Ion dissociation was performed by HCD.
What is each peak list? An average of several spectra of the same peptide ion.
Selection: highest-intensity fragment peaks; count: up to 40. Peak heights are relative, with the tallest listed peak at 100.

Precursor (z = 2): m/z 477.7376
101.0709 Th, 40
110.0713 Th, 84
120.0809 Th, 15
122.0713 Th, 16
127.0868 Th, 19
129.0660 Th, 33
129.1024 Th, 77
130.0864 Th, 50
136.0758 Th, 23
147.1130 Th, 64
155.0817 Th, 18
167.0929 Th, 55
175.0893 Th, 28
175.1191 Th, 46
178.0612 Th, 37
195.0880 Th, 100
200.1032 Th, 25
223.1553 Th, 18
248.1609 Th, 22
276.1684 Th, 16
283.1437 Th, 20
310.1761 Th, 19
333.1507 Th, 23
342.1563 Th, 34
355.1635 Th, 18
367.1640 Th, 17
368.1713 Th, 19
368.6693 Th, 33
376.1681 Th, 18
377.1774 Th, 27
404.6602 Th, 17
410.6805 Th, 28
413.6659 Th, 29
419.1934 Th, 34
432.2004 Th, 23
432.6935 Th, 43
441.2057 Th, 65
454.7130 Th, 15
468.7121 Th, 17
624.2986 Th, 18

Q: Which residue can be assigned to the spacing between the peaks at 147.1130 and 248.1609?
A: Subtraction gives 101.0479, which matches the residue mass of threonine (T) (101.0477).

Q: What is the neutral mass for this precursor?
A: 953.461 Da; that is (m/z − 1.00728) times 2.

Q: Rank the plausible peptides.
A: GHFYTTTK
Estimated confidence: near certain

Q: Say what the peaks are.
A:
ion	m/z
Imm-H	110.0713
Imm-F	120.0809
y1-H2O	129.1024
y1-NH3	130.0864
Imm-Y	136.0758
y1	147.1130
a2	167.0929
b2	195.0880
y2	248.1609
b3	342.1563

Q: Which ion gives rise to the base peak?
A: m/z: 195.0880 | Ion: b2 | Description: the first 2 residues (GH), charge 1+

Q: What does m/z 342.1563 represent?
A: Peak at m/z 342.1563, assigned b3: the first 3 residues (GHF), charge 1+.

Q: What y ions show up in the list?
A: y1 and y2.